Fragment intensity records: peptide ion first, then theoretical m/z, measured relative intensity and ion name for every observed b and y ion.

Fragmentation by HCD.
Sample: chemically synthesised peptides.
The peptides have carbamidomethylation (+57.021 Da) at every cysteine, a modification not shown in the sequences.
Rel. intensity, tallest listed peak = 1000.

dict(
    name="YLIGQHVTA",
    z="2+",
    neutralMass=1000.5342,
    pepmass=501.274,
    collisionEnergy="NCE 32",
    mass=np.array([191.103, 277.155, 290.171, 356.692, 363.201, 390.239, 419.743, 427.230, 447.260, 555.289, 575.319, 612.310, 712.378, 725.394, 811.446, 838.478]),
    intensity=np.array([178, 1000, 14, 22, 97, 20, 7, 347, 11, 46, 15, 534, 89, 863, 31, 157]),
    assignment=["y2", "b2", "y3", "b6++", "y7++", "b3", "y8++", "y4", "b4", "y5", "b5", "y6", "b6", "y7", "b7", "y8"]
)

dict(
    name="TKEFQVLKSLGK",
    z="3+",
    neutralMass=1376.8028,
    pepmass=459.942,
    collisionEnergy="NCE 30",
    mass=np.array([147.113, 204.134, 230.150, 266.676, 317.218, 317.663, 323.218, 359.193, 367.198, 372.753, 404.250, 436.782, 506.261, 510.316, 531.303, 532.345, 574.837, 587.845, 634.320, 638.885, 645.429, 733.388, 744.498, 846.472, 872.556, 1019.625, 1148.667]),
    intensity=np.array([194, 250, 283, 47, 97, 92, 98, 132, 31, 53, 476, 115, 45, 344, 29, 555, 1000, 16, 142, 226, 542, 137, 318, 48, 111, 21, 11]),
    assignment=["y1", "y2", "b2", "y5++", "y3", "b5++", "y6++", "b3", "b6++", "y7++", "y4", "y8++", "b4", "y9++", "b9++", "y5", "y10++", "b10++", "b5", "y11++", "y6", "b6", "y7", "b7", "y8", "y9", "y10"]
)

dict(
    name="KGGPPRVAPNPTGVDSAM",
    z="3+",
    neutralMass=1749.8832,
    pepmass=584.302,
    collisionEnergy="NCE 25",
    mass=np.array([150.058, 221.095, 308.127, 423.154, 487.780, 586.830, 615.341, 664.875, 722.389, 754.880, 765.905, 801.423]),
    intensity=np.array([593, 163, 35, 19, 111, 145, 330, 281, 357, 120, 564, 1000]),
    assignment=["y1", "y2", "y3", "y4", "b10++", "b12++", "b13++", "b14++", "b15++", "y15++", "b16++", "b17++"]
)

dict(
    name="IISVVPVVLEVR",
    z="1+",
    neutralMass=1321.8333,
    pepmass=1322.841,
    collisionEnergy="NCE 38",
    mass=np.array([175.119, 227.175, 274.187, 314.207, 403.230, 413.276, 512.344, 516.314, 609.397, 615.382, 708.465, 714.451, 811.504, 910.572, 1009.640, 1096.672]),
    intensity=np.array([881, 724, 1000, 930, 109, 323, 182, 146, 102, 98, 24, 23, 359, 79, 34, 50]),
    assignment=["y1", "b2", "y2", "b3", "y3", "b4", "b5", "y4", "b6", "y5", "b7", "y6", "y7", "y8", "y9", "y10"]
)

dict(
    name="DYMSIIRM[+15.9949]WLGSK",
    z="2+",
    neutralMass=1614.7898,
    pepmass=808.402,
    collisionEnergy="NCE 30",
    mass=np.array([147.113, 234.145, 279.098, 291.166, 404.250, 410.138, 497.170, 590.330, 603.837, 610.254, 669.357, 691.833, 737.365, 750.889, 879.439, 893.466, 1006.550, 1026.475, 1119.634, 1206.666, 1212.554, 1325.638, 1337.707, 1382.660, 1469.692]),
    intensity=np.array([392, 469, 702, 1000, 432, 212, 197, 153, 233, 42, 286, 46, 90, 807, 166, 209, 274, 135, 125, 273, 273, 467, 46, 188, 137]),
    assignment=["y1", "y2", "b2", "y3", "y4", "b3", "b4", "y5", "y10++", "b5", "y11++", "b11++", "y6", "y12++", "b7", "y7", "y8", "b8", "y9", "y10", "b9", "b10", "y11", "b11", "b12"]
)

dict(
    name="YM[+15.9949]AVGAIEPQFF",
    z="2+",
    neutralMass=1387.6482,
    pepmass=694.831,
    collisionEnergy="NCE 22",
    mass=np.array([166.086, 311.106, 313.155, 382.143, 441.213, 481.212, 538.266, 609.270, 667.309, 722.354, 780.393, 851.397, 908.451, 948.450, 1007.520, 1076.508, 1223.577]),
    intensity=np.array([146, 76, 502, 98, 21, 154, 1000, 154, 236, 387, 38, 757, 71, 15, 23, 502, 44]),
    assignment=["y1", "b2", "y2", "b3", "y3", "b4", "y4", "b6", "y5", "b7", "y6", "b8", "y8", "b9", "y9", "b10", "b11"]
)

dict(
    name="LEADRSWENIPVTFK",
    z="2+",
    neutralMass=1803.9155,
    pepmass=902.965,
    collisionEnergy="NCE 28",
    mass=np.array([147.113, 294.181, 395.229, 551.252, 591.350, 656.320, 688.870, 781.902, 987.453, 1101.496, 1214.580, 1410.701, 1511.749, 1658.817]),
    intensity=np.array([270, 235, 456, 57, 1000, 72, 190, 133, 149, 260, 929, 221, 121, 99]),
    assignment=["y1", "y2", "y3", "b9++", "y5", "b11++", "y11++", "y13++", "b8", "b9", "b10", "b12", "b13", "b14"]
)

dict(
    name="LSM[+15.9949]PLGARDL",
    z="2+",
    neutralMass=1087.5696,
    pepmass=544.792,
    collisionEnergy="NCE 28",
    mass=np.array([132.102, 201.123, 247.129, 266.148, 322.690, 348.159, 371.216, 403.230, 444.734, 474.267, 479.245, 488.250, 531.289, 558.296, 644.373, 741.425, 888.461, 957.482, 975.493]),
    intensity=np.array([8, 29, 4, 34, 2, 24, 93, 15, 80, 23, 2, 4, 208, 3, 73, 1000, 41, 9, 37]),
    assignment=["y1", "b2", "y2", "y5++", "y6++", "b3", "y7++", "y3", "y8++", "y4", "b9++", "y9++", "y5", "b5", "y6", "y7", "y8", "b9", "y9"]
)

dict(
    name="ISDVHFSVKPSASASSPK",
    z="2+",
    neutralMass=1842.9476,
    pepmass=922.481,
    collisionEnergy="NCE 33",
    mass=np.array([147.113, 201.123, 244.166, 316.150, 331.198, 415.219, 418.230, 489.267, 552.278, 646.846, 647.336, 699.346, 715.375, 764.910, 786.378, 822.423, 831.421, 865.939, 885.446, 959.516, 1013.541, 1058.584, 1145.616, 1268.663, 1292.684, 1429.743, 1513.765, 1600.797]),
    intensity=np.array([201, 37, 834, 284, 230, 80, 110, 75, 645, 93, 102, 430, 552, 270, 218, 83, 1000, 125, 198, 459, 122, 194, 642, 41, 542, 120, 48, 75]),
    assignment=["y1", "b2", "y2", "b3", "y3", "b4", "y4", "y5", "b5", "y13++", "y7", "b6", "y14++", "y15++", "b7", "y16++", "y9", "y17++", "b8", "y10", "b9", "y11", "y12", "b12", "y13", "y14", "b15", "b16"]
)

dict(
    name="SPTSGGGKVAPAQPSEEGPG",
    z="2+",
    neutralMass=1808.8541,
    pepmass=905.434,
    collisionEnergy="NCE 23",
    mass=np.array([173.092, 185.092, 230.114, 286.140, 359.156, 373.172, 430.193, 487.215, 488.199, 544.236, 569.796, 575.231, 618.323, 661.839, 662.331, 672.284, 726.360, 762.868, 771.400, 790.881, 800.342, 813.392, 819.392, 842.437, 861.918, 867.918, 871.379, 939.489, 968.432, 1010.527, 1039.469, 1138.585, 1235.638, 1266.632, 1322.670, 1323.654, 1380.675, 1437.697, 1451.713, 1524.729, 1580.755, 1625.777, 1637.777]),
    intensity=np.array([286, 31, 182, 28, 93, 34, 21, 20, 34, 16, 43, 19, 21, 23, 13, 1000, 80, 18, 166, 312, 71, 25, 327, 686, 24, 34, 13, 19, 501, 106, 116, 942, 15, 10, 44, 34, 25, 38, 84, 27, 83, 12, 92]),
    assignment=["y2", "b2", "y3", "b3", "y4", "b4", "b5", "b6", "y5", "b7", "b13++", "y6", "b14++", "b15++", "y14++", "y7", "b16++", "y17++", "b9", "b17++", "y8", "y18++", "b18++", "b10", "y19++", "b19++", "y9", "b11", "y10", "b12", "y11", "b13", "b14", "y13", "b15", "y14", "y15", "y16", "b16", "y17", "b17", "y18", "b18"]
)